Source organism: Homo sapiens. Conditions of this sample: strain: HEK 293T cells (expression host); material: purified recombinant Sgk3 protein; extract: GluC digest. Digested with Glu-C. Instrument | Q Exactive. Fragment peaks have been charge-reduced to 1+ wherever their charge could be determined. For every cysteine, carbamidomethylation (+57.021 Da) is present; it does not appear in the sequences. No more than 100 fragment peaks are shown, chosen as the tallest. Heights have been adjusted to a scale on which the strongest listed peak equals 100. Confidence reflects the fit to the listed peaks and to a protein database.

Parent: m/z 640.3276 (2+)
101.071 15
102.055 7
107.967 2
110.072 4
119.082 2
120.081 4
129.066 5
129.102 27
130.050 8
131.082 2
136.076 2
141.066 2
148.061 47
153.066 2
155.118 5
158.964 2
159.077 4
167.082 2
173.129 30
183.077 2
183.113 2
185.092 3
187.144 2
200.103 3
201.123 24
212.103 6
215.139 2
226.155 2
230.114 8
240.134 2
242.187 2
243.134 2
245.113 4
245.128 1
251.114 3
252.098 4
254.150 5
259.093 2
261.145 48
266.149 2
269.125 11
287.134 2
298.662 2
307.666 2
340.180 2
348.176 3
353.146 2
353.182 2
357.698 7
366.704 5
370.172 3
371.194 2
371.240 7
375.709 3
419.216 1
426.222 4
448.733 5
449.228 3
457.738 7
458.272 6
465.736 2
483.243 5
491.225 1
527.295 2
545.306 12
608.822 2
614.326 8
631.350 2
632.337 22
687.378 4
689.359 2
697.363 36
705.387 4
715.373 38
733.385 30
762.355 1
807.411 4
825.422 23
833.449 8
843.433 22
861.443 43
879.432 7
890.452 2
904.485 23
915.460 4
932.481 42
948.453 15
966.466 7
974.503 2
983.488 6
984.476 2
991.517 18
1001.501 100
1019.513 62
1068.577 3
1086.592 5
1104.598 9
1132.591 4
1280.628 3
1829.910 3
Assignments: [(1001.501, "b10-H2O"), (1019.513, "b10"), (261.145, "y2"), (148.061, "y1"), (861.443, "b8"), (932.481, "b9"), (715.373, "b7-H2O"), (173.129, "internal-LS-CO"), (733.385, "b7"), (201.123, "internal-LS"), (904.485, "a9"), (843.433, "b8-H2O"), (632.337, "b6"), (991.517, "a10"), (101.071, "Q immonium"), (545.306, "b5"), (269.125, "internal-QAS-H2O"), (1104.598, "a11"), (130.050, "y1-H2O"), (230.114, "internal-TQ"), (614.326, "b6-H2O"), (833.449, "a8"), (457.738, "b9-H2O 2+"), (102.055, "E immonium"), (371.240, "b3"), (458.272, "b4"), (212.103, "internal-TQ-H2O"), (159.077, "internal-AS"), (1132.591, "b11"), (915.460, "b9-NH3"), (705.387, "a7"), (348.176, "y3"), (200.103, "internal-QA"), (141.066, "internal-AS-H2O"), (215.139, "internal-TL"), (183.113, "internal-LS-H2O"), (307.666, "b6-H2O 2+"), (243.134, "y2-H2O"), (287.134, "internal-QAS"), (131.082, "internal-AS-CO"), (527.295, "b5-H2O"), (187.144, "internal-TL-CO"), (419.216, "y4")]
Best hit: RTLSSSTQASIE
Assignment confidence: 0.50
Close rivals: RTLSSSTQASLE, probability 0.50
Leucine and isoleucine cannot be told apart here.